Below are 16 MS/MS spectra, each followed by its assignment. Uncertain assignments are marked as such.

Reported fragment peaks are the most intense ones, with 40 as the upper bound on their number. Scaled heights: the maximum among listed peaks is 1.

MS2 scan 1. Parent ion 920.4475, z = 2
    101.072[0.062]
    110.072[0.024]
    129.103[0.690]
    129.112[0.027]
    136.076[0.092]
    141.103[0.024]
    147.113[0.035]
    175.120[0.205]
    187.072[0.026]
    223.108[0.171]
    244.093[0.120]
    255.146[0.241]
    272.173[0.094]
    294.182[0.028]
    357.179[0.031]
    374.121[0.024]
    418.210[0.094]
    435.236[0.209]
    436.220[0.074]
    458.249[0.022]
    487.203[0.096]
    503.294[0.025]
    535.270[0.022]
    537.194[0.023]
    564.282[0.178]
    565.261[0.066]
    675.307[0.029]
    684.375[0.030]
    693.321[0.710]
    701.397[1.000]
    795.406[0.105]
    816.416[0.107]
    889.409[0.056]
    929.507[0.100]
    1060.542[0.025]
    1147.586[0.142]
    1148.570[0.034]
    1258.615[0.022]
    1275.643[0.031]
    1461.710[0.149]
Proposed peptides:
* SYKGEQSMLDPTSQLR (prob. 0.99)
Ions assigned: 701.397 -> y6 | 693.321 -> b6 | 175.120 -> y1 | 223.108 -> a2 | 1461.710 -> y13 | 1147.586 -> y10 | 816.416 -> y7 | 795.406 -> y14++ | 929.507 -> y8 | 418.210 -> b4-H2O | 136.076 -> immonium Y | 436.220 -> b4 | 565.261 -> b5 | 101.072 -> immonium Q | 1275.643 -> y11 | 684.375 -> y6-NH3 | 675.307 -> b6-H2O | 187.072 -> GE internal | 1060.542 -> y9 | 503.294 -> y4 | 1258.615 -> y11-NH3

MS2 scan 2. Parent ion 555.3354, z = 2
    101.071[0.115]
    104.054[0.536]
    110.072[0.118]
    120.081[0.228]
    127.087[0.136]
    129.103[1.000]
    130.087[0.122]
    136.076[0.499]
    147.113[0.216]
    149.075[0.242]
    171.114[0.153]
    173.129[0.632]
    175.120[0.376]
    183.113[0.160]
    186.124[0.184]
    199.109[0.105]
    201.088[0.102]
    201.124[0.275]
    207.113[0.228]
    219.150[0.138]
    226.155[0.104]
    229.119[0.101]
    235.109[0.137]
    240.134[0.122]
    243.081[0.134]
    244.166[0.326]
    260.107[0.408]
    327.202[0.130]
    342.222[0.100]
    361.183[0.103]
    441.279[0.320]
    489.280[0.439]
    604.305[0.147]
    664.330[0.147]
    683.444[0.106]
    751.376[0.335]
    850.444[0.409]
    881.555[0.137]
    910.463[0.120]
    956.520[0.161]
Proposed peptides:
* IDPTKPITPK (prob. 0.90)
Ions assigned: 129.103 -> y1-H2O | 244.166 -> y2 | 441.279 -> y8++ | 201.124 -> a2 | 147.113 -> y1 | 881.555 -> y8 | 327.202 -> y3-H2O | 130.087 -> y1-NH3 | 683.444 -> y6 | 226.155 -> y2-H2O | 229.119 -> b2 | 342.222 -> y6++

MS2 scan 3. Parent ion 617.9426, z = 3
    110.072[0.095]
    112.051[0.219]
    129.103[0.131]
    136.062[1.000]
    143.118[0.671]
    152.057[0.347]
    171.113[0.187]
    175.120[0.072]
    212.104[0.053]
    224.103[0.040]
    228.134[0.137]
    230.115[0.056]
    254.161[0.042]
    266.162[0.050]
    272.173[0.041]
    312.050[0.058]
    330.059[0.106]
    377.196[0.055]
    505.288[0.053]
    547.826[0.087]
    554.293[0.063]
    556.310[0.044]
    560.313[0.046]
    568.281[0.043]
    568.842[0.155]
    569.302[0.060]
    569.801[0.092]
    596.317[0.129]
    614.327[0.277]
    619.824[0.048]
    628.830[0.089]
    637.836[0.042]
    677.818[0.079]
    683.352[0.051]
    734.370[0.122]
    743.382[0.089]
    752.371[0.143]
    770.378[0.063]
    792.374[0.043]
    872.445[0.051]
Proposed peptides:
* AVGAT[Phospho]PAAHKSS[Phospho]PPSASR (prob. 0.75)
* AVGAT[Phospho]PAAHKS[Phospho]SPPSASR (prob. 0.05)
The fragments leave the site open.
Ions assigned, taking the likeliest candidate: 143.118 -> a2 | 614.327 -> y6 | 171.113 -> b2 | 228.134 -> b3 | 596.317 -> y6-H2O | 110.072 -> immonium H | 677.818 -> y13-H2O++ | 175.120 -> y1 | 770.378 -> y8-H3PO4 | 377.196 -> PAAH internal | 505.288 -> PAAHK internal | 683.352 -> y7-H3PO4 | 792.374 -> y16-H3PO4++ | 637.836 -> y13-H3PO4++

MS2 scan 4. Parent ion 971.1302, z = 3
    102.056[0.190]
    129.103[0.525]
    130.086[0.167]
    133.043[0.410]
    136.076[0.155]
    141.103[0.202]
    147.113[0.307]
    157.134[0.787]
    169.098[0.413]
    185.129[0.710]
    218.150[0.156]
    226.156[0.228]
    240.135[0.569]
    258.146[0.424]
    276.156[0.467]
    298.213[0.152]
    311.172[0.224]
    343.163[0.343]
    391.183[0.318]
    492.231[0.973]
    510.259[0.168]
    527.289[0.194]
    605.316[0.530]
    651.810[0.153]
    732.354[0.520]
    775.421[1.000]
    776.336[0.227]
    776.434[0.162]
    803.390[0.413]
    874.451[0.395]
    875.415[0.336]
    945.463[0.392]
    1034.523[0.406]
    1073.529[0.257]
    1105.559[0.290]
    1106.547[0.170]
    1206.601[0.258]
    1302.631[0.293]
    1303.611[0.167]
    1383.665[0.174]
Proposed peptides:
* AILNDPKYEEEVSGC[Carbamidomethyl]TAC[Carbamidomethyl]VGLITDEK (prob. 0.99)
Ions assigned: 775.421 -> y7 | 492.231 -> y4 | 157.134 -> a2 | 185.129 -> b2 | 605.316 -> y5 | 129.103 -> y1-H2O | 276.156 -> y2 | 258.146 -> y2-H2O | 133.043 -> immonium C(cam) | 1034.523 -> y9 | 343.163 -> LND internal | 391.183 -> y3 | 147.113 -> y1 | 1302.631 -> b11 | 1105.559 -> y10 | 1206.601 -> y11 | 226.156 -> PK internal | 527.289 -> b5 | 102.056 -> immonium E | 510.259 -> b5-NH3 | 130.086 -> y1-NH3 | 136.076 -> immonium Y | 651.810 -> b11++ | 298.213 -> b3

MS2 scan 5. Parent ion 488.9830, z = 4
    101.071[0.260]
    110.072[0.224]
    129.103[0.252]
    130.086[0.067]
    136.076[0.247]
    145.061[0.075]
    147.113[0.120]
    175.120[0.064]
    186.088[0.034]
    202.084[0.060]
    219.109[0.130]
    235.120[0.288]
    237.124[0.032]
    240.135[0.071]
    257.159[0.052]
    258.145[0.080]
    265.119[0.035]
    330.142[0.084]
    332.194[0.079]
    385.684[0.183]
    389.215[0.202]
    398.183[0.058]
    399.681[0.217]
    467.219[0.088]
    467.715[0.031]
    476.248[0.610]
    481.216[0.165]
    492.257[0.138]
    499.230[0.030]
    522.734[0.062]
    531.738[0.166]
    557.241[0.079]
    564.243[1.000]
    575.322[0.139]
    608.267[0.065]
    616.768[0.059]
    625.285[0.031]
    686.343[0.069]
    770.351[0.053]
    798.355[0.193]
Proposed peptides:
* YERDPHYTSTQVSGGQK (prob. 0.99)
Ions assigned: 564.243 -> b4 | 476.248 -> y5 | 235.120 -> PH internal | 101.071 -> immonium Q | 129.103 -> y1-H2O | 136.076 -> immonium Y | 110.072 -> immonium H | 399.681 -> b6++ | 389.215 -> y4 | 798.355 -> b6 | 531.738 -> b8++ | 481.216 -> b7++ | 575.322 -> y6 | 147.113 -> y1 | 330.142 -> SGGQ internal | 258.145 -> y2-NH3 | 332.194 -> y3 | 145.061 -> SG internal | 686.343 -> y7-NH3 | 130.086 -> y1-NH3 | 522.734 -> b8-H2O++ | 202.084 -> SGG internal | 616.768 -> b10-H2O++ | 398.183 -> PHY internal | 265.119 -> a2 | 186.088 -> GQ internal | 499.230 -> PHYT internal

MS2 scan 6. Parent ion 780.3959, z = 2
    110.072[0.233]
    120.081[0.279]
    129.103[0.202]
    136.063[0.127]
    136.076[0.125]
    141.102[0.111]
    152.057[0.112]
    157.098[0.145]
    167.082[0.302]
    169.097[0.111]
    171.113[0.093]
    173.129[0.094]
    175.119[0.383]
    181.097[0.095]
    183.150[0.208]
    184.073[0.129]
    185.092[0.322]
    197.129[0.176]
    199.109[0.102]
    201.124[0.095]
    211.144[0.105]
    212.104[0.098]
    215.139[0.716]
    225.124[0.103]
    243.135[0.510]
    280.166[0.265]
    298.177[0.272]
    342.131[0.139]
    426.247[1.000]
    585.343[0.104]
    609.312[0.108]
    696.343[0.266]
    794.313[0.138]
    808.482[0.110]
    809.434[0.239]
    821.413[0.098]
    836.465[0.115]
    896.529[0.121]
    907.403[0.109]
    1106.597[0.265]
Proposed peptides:
* EILPSILSNS[Phospho]PPGR (prob. 0.95)
Ions assigned: 426.247 -> y4 | 215.139 -> a2 | 243.135 -> b2 | 175.119 -> y1 | 185.092 -> PS internal | 167.082 -> PS-H2O internal | 298.177 -> LPS internal | 696.343 -> y7-H3PO4 | 280.166 -> LPS-H2O internal | 1106.597 -> y11-H3PO4 | 809.434 -> y8-H3PO4 | 183.150 -> LP-CO internal | 157.098 -> PS-CO internal | 794.313 -> y7 | 907.403 -> y8 | 609.312 -> y6-H3PO4 | 211.144 -> LP internal | 225.124 -> b2-H2O | 201.124 -> SI internal | 173.129 -> SI-CO internal

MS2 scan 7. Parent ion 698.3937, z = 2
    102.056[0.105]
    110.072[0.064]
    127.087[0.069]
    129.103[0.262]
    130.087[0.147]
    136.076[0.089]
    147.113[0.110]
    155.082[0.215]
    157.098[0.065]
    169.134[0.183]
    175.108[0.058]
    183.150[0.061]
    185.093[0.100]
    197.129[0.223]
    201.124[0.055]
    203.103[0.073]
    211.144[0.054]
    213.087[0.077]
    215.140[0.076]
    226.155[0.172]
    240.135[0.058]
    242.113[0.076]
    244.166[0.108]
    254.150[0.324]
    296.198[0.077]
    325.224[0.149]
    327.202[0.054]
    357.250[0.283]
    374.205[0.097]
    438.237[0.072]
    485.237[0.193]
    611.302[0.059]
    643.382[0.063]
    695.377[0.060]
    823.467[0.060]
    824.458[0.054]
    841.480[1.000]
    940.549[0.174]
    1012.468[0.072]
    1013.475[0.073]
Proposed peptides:
* TTGPVVPTTGQPIK (prob. 0.90)
Ions assigned: 841.480 -> y8 | 254.150 -> GPV internal | 357.250 -> y3 | 129.103 -> y1-H2O | 197.129 -> PV internal | 155.082 -> GP internal | 485.237 -> PTTGQ internal | 169.134 -> PV-CO internal | 940.549 -> y9 | 130.087 -> y1-NH3 | 147.113 -> y1 | 185.093 -> b2-H2O | 296.198 -> PVV internal | 242.113 -> b3-H2O | 203.103 -> b2 | 438.237 -> b5-H2O | 127.087 -> GP-CO internal | 643.382 -> y6 | 183.150 -> PI-CO internal | 823.467 -> y8-H2O | 175.108 -> a2 | 211.144 -> PI internal | 824.458 -> y8-NH3

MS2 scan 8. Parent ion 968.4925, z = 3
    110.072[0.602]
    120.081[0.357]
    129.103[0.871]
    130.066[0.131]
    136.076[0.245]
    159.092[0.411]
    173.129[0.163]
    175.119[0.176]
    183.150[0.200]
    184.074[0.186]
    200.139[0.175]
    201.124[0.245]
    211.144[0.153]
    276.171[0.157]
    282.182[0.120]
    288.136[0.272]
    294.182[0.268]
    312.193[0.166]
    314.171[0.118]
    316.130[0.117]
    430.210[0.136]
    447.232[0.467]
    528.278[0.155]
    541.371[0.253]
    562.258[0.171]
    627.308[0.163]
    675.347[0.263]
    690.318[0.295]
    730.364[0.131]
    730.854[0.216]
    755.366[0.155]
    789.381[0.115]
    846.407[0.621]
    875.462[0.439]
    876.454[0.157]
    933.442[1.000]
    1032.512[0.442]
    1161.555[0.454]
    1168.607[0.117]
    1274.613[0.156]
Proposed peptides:
* TVFKADNVPITWEQIEVSGVQDNASR (prob. 0.90)
Ions assigned: 933.442 -> y9 | 846.407 -> y8 | 447.232 -> y4 | 1161.555 -> y11 | 1032.512 -> y10 | 875.462 -> b8 | 159.092 -> immonium W | 120.081 -> immonium F | 690.318 -> y6 | 288.136 -> TW internal | 294.182 -> PIT-H2O internal | 201.124 -> b2 | 183.150 -> PI-CO internal | 175.119 -> y1 | 200.139 -> KA internal | 562.258 -> y5 | 312.193 -> PIT internal | 173.129 -> a2 | 276.171 -> FK internal | 211.144 -> PI internal | 430.210 -> y4-NH3 | 316.130 -> WE internal | 789.381 -> y7

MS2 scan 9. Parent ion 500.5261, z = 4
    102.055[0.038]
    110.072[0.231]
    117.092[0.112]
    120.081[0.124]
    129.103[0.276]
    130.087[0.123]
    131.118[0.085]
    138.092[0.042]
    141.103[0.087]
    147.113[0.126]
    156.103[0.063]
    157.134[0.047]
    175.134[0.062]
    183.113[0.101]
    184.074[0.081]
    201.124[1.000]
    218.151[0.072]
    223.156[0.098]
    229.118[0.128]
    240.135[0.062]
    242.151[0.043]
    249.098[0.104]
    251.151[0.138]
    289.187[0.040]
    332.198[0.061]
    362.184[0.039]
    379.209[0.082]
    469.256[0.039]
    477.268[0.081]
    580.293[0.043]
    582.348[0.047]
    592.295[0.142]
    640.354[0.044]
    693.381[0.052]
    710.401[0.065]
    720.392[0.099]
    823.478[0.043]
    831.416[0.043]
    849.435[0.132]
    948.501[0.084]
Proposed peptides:
* DLLQHLFALVEKDTSAAK (prob. 0.99)
Ions assigned: 201.124 -> a2 | 129.103 -> y1-H2O | 110.072 -> immonium H | 592.295 -> y6 | 251.151 -> HL internal | 849.435 -> y8 | 229.118 -> b2 | 147.113 -> y1 | 120.081 -> immonium F | 130.087 -> y1-NH3 | 223.156 -> HL-CO internal | 948.501 -> y9 | 379.209 -> LQH internal | 477.268 -> y5 | 218.151 -> y2 | 332.198 -> LFA internal | 640.354 -> b11++ | 242.151 -> LQ internal | 831.416 -> y8-H2O | 289.187 -> y3 | 469.256 -> HLFA internal | 102.055 -> immonium E

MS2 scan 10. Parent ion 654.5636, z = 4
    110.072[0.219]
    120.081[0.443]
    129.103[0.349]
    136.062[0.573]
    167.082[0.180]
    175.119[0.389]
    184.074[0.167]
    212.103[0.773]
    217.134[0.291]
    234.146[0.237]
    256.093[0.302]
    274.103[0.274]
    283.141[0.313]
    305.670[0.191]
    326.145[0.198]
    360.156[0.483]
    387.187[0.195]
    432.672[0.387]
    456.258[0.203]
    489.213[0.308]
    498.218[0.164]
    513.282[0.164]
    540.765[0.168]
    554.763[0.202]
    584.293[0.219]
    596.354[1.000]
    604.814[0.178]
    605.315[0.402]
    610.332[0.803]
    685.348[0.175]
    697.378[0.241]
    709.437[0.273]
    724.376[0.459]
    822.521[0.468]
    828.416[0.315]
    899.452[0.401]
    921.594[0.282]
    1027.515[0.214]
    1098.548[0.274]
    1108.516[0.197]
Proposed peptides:
* DRRDS[Phospho]ATLIPFDPNNVNPGPPSR (prob. 0.55)
* DRRDSAT[Phospho]LIPFDPNNVNPGPPSR (prob. 0.35)
The fragments leave the site open.
Ions assigned, taking the likeliest candidate: 610.332 -> y6 | 360.156 -> PFD internal | 724.376 -> y7 | 120.081 -> immonium F | 175.119 -> y1 | 432.672 -> b7-H2O++ | 489.213 -> b8-H2O++ | 456.258 -> y4 | 554.763 -> b9++ | 326.145 -> PNN internal | 1108.516 -> b9 | 305.670 -> y6++ | 685.348 -> b12-H3PO4++ | 498.218 -> b8++ | 513.282 -> y5

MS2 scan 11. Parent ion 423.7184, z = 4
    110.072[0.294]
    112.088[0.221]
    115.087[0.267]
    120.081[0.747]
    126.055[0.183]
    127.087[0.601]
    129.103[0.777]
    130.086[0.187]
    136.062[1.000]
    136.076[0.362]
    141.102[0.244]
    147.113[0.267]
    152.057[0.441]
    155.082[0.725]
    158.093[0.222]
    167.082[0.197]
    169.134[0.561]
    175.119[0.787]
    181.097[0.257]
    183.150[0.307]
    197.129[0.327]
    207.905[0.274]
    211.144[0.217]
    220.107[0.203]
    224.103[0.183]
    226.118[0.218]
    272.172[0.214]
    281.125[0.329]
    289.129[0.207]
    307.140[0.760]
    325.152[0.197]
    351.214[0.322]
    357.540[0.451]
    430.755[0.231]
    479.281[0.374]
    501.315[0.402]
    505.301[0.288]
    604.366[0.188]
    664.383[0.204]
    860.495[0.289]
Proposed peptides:
* SKSS[Phospho]PAPPPVYPTKR (prob. 0.65)
* SKS[Phospho]SPAPPPVYPTKR (prob. 0.15)
* S[Phospho]KSSPAPPPVYPTKR (prob. 0.10)
The fragments leave the site open.
Ions assigned, taking the likeliest candidate: 175.119 -> y1 | 501.315 -> y4 | 479.281 -> y8++ | 136.076 -> immonium Y | 860.495 -> y7 | 430.755 -> y7++ | 158.093 -> y1-NH3 | 112.088 -> immonium R-NH3 | 664.383 -> y5

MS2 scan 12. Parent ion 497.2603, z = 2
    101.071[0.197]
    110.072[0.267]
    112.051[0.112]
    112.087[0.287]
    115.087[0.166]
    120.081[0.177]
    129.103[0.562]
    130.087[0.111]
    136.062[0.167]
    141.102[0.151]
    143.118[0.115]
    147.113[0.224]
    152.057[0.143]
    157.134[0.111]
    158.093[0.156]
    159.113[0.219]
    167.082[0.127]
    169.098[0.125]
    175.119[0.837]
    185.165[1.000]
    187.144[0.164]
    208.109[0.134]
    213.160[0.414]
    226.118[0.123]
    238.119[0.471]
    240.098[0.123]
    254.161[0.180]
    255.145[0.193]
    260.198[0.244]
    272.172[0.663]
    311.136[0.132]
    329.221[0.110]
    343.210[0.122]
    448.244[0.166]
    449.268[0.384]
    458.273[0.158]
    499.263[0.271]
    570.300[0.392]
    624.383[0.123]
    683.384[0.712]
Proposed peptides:
* VILAS[Phospho]ASPR (prob. 0.60)
* VILASAS[Phospho]PR (prob. 0.40)
The fragments leave the site open.
Ions assigned, taking the likeliest candidate: 185.165 -> a2 | 175.119 -> y1 | 683.384 -> y7-H3PO4 | 272.172 -> y2 | 213.160 -> b2 | 570.300 -> y6-H3PO4 | 112.087 -> immonium R-NH3 | 499.263 -> y5-H3PO4 | 255.145 -> y2-NH3 | 254.161 -> y2-H2O | 158.093 -> y1-NH3 | 624.383 -> b7-H3PO4

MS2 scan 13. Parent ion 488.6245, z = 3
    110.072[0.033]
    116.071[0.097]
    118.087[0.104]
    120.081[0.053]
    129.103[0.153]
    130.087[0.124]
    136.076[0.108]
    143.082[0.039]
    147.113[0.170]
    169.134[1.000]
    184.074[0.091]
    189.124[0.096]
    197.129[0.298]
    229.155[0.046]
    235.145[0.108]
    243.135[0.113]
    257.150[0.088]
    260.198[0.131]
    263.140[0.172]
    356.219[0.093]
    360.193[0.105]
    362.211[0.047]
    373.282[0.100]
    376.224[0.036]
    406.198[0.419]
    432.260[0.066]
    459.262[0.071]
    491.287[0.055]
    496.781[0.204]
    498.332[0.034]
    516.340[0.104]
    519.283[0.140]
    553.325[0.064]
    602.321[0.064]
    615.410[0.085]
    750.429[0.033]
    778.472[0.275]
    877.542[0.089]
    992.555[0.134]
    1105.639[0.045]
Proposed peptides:
* KGGLHGSLLEIVAAV (prob. 0.90)
Ions assigned: 496.781 -> b10++ | 992.555 -> b10 | 118.087 -> y1 | 189.124 -> y2 | 432.260 -> b9++ | 553.325 -> b11++ | 1105.639 -> b11 | 110.072 -> immonium H | 750.429 -> b8

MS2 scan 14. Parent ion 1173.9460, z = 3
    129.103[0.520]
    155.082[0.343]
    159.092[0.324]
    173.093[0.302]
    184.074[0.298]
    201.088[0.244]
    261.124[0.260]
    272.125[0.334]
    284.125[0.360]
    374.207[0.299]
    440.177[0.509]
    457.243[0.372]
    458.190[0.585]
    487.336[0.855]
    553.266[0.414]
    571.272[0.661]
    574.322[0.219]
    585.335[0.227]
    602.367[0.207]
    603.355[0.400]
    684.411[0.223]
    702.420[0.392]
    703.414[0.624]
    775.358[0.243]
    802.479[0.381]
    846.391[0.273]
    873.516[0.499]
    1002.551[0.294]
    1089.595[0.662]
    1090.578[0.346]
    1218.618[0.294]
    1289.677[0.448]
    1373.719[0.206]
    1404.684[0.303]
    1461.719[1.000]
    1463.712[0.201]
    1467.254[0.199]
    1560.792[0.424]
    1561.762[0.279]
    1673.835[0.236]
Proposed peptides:
* ATESSIWAEAVKPYLTVIVGDAESEAVTDALRK (prob. 0.90)
Ions assigned: 1461.719 -> y14 | 487.336 -> y4 | 1089.595 -> y10 | 571.272 -> b6-H2O | 703.414 -> y6 | 458.190 -> b5-H2O | 129.103 -> y1-H2O | 873.516 -> y8 | 1289.677 -> y12 | 1560.792 -> y15 | 802.479 -> y7 | 284.125 -> b3-H2O | 155.082 -> b2-H2O | 272.125 -> AEA internal | 159.092 -> immonium W | 1404.684 -> y13 | 173.093 -> b2 | 374.207 -> PYL internal | 1002.551 -> y9 | 1218.618 -> y11 | 846.391 -> b8 | 261.124 -> PY internal | 201.088 -> AE internal | 775.358 -> b7 | 585.335 -> y5-NH3 | 574.322 -> PYLTV internal | 602.367 -> y5

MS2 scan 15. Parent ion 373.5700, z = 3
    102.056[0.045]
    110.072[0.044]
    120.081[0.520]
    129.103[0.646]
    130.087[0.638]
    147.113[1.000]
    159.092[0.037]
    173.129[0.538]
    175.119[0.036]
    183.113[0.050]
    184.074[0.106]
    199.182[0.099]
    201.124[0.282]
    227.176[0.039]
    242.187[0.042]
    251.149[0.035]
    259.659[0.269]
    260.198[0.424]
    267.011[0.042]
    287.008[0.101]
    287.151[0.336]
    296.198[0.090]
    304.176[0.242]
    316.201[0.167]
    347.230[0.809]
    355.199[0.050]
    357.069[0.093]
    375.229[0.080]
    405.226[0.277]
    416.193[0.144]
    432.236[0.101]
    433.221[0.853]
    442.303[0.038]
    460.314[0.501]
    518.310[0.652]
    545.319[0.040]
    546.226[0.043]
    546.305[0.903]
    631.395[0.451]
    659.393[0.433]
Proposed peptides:
* FRELLISLK (prob. 0.99)
Ions assigned: 147.113 -> y1 | 546.305 -> b4 | 433.221 -> b3 | 347.230 -> y3 | 518.310 -> a4 | 129.103 -> y1-H2O | 130.087 -> y1-NH3 | 173.129 -> IS-CO internal | 120.081 -> immonium F | 460.314 -> y4 | 631.395 -> a5 | 659.393 -> b5 | 260.198 -> y2 | 287.151 -> b2-NH3 | 201.124 -> IS internal | 405.226 -> a3 | 304.176 -> b2 | 416.193 -> b3-NH3 | 199.182 -> LL-CO internal | 183.113 -> IS-H2O internal | 102.056 -> immonium E | 242.187 -> y2-H2O | 227.176 -> LL internal | 442.303 -> y4-H2O

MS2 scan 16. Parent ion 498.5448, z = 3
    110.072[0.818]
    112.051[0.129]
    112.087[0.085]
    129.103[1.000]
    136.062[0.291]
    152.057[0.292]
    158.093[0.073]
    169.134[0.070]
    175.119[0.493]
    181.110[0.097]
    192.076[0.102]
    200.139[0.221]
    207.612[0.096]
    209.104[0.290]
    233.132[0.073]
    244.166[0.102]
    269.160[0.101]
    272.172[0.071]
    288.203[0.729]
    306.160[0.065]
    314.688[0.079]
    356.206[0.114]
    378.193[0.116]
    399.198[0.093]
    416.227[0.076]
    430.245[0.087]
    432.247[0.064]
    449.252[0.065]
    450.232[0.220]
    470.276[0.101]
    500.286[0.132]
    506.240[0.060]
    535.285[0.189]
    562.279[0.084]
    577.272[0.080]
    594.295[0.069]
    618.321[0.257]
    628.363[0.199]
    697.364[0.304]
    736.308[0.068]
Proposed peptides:
* AHT[Phospho]DGLHM[Oxidation]SSSVR (prob. 0.85)
Ions assigned: 110.072 -> immonium H | 175.119 -> y1 | 209.104 -> b2 | 618.321 -> y6-CH4SO | 535.285 -> y5 | 181.110 -> y3++ | 430.245 -> y4-H2O | 112.087 -> immonium R-NH3 | 577.272 -> b6-H3PO4 | 158.093 -> y1-NH3

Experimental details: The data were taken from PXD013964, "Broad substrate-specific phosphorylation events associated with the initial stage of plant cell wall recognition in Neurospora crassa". The sample is from Neurospora crassa. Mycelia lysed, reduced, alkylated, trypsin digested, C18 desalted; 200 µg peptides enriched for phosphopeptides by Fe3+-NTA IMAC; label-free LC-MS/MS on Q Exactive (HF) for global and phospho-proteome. The proteins had been digested by trypsin.